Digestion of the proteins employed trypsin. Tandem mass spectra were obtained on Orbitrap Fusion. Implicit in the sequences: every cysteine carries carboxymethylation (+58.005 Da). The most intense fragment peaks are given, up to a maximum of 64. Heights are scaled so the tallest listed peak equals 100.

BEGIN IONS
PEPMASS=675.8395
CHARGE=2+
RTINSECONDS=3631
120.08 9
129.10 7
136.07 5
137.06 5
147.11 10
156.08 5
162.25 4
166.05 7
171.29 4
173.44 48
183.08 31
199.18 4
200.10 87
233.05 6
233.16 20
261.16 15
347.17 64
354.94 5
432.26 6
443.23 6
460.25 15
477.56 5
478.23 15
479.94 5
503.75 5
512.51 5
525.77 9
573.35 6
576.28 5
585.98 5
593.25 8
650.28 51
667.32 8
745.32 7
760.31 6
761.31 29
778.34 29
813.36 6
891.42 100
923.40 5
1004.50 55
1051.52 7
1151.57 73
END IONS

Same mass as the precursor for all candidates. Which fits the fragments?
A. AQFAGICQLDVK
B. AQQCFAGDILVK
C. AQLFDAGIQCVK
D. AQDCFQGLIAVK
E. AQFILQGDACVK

Answer: E
The counts of b and y ions that match are 6 for A, 4 for B, 6 for C, 4 for D and 11 for E.

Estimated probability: 99%
Identified fragments:
F immonium: 120.08
y1-H2O: 129.10
y1: 147.11
b2-NH3: 183.08
b2: 200.10
internal-FI-CO: 233.16
internal-FI: 261.16
b3: 347.17
a4: 432.26
b4: 460.25
y4: 478.23
y5: 593.25
y6: 650.28
precursor-NH3^2: 667.32
y7-NH3: 761.31
y7: 778.34
y8: 891.42
y9: 1004.50
y10: 1151.57